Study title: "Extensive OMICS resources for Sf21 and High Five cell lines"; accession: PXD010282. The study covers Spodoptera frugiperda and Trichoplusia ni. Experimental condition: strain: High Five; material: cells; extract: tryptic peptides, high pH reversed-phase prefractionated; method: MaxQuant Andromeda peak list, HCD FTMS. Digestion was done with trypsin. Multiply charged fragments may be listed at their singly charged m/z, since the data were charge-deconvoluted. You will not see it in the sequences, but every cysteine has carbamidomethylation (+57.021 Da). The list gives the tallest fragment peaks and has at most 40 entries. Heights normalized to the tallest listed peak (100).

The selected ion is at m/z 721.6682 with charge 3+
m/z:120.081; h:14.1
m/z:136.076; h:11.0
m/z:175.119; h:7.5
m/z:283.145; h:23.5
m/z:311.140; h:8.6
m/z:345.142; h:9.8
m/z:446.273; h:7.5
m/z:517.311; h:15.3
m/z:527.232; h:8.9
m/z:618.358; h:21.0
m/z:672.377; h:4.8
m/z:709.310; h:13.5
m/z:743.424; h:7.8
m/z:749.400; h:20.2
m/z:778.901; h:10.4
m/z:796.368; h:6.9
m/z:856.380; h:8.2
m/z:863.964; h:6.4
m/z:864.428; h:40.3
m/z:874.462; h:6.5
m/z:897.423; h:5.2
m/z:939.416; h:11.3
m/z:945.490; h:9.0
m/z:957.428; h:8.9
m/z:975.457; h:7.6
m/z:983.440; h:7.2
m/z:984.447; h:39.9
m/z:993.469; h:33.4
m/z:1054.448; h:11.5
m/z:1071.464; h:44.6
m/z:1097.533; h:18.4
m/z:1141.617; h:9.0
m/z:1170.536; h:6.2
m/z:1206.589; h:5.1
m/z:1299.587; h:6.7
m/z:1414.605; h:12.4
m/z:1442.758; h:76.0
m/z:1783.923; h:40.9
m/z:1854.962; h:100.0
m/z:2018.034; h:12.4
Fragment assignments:
175.119: y1
446.273: y4
517.311: y5
618.358: y6
749.400: y7
864.428: y8
993.469: y9
1206.589: y11
709.310: b6
856.380: b7
957.428: b8
1071.464: b9
1170.536: b10
1299.587: b11
1414.605: b12
975.457: y9-H2O
939.416: b8-H2O
1054.448: b9-NH3
527.232: b9-H2O++
120.081: imm. F
136.076: imm. Y
Sequence: N[Deamidated]GVHYHFTNVEDMTASIAR [0.95]
Formula: C93H139N27O31S
Calculated monoisotopic mass: 2161.9851 Da
Share of listed intensity explained: 44%
Bond coverage: 11 of 18
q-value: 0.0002
Neutral mass: 2161.983 Da
Order not shown by the fragments: N1-H6, S16-A18